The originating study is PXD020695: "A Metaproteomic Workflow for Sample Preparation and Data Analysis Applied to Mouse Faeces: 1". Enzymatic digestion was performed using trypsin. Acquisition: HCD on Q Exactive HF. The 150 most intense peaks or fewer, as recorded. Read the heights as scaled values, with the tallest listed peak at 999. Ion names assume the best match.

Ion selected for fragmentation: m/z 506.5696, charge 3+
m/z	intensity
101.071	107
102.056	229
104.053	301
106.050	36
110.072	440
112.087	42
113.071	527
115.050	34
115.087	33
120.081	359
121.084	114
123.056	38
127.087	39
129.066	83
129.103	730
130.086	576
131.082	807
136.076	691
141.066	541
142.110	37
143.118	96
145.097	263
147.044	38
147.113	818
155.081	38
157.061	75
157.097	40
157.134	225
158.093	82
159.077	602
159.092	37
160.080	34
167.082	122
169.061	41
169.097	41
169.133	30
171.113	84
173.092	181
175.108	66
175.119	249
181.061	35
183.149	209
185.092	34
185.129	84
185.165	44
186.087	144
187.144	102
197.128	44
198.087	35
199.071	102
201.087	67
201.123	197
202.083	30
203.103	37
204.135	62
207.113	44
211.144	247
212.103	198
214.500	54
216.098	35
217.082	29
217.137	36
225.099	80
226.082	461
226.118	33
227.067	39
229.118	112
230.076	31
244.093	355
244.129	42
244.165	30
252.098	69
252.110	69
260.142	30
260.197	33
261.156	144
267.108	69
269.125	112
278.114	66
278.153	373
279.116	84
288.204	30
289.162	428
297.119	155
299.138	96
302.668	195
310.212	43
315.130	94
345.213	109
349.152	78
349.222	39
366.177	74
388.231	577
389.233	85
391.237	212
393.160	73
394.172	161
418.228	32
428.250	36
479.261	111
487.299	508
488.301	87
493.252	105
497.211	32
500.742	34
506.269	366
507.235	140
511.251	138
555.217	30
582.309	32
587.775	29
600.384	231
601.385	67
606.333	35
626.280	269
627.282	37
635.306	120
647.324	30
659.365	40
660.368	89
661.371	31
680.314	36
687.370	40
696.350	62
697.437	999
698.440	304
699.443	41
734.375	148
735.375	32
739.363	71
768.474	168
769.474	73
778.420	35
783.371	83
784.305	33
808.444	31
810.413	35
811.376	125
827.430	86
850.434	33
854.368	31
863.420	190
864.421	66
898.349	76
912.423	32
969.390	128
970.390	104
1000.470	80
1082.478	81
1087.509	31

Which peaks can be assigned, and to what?
147.113 [y1 +K]; 278.153 [y2 +M]; 391.237 [y3 +I]; 635.306 [y5 +ED]; 734.375 [y6 +V]; 863.420 [y7 +E]; 1000.470 [y8 +H]; 500.742 [y8++]; 1087.509 [y9 +S]; 587.775 [y10++ +S]; 680.314 [y12++ +AN]; 159.077 [b2 +GT]; 129.103 [y1-H2O]; 130.086 [y1-NH3]; 260.142 [y2-H2O]; 141.066 [b2-H2O]; 212.103 [b3-H2O]; 131.082 [a2]; 366.177 [internal HEV]; 102.056 [imm. E]; 104.053 [imm. M]; 110.072 [imm. H]; 160.080 [b2 M+1]; 735.375 [y6 M+1]; 864.421 [y7 M+1]

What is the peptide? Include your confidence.
GTANSSHEVEDIMK (near certain, 99%)

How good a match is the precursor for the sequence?
The error is +2.8 ppm, given a calculated m/z of 506.5682.

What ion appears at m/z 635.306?
m/z 635.306 is due to y5, that is, the last 5 residues (EDIMK), charge 1+.